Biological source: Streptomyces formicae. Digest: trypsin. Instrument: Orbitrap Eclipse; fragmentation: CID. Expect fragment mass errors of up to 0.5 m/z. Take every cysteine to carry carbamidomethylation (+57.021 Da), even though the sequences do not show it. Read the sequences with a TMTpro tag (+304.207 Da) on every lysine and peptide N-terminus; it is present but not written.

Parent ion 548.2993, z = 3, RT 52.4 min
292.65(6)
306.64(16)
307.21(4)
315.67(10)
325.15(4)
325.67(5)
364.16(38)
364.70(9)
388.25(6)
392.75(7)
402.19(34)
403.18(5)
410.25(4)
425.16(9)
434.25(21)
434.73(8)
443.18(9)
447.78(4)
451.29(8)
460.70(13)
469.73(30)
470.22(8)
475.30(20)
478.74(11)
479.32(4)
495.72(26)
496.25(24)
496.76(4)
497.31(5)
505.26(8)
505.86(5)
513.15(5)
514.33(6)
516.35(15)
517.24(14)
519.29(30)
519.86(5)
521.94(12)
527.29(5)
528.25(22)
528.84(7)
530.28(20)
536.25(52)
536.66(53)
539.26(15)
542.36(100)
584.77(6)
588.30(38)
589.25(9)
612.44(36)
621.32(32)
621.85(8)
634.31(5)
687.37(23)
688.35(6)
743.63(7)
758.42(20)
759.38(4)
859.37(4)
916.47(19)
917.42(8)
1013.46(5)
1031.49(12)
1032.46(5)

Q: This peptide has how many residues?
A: The peptide is 14 residues long.

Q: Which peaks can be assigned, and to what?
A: 402.19 [y4], 517.24 [y5 +D], 588.30 [y6 +A], 687.37 [y7 +V], 758.42 [y8 +A], 859.37 [y9 +T], 916.47 [y10 +G], 1031.49 [y11 +D], 516.35 [y11++], 584.77 [y12++ +H], 475.30 [b2 +GL], 612.44 [b3 +H], 306.64 [b3++], 364.16 [b4++ +D], 392.75 [b5++ +G], 443.18 [b6++ +T], 478.74 [b7++ +A], 528.25 [b8++ +V], 621.32 [b10++ +AD], 1013.46 [y11-H2O], 469.73 [b7-H2O++], 519.29 [b8-H2O++], 542.36 [precursor-H2O+++], 403.18 [y4 isotope], 589.25 [y6 isotope], 688.35 [y7 isotope], 759.38 [y8 isotope], 917.42 [y10 isotope], 1032.46 [y11 isotope]

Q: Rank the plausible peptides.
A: GLHDGTAVADGGIR
Probability correct: 99%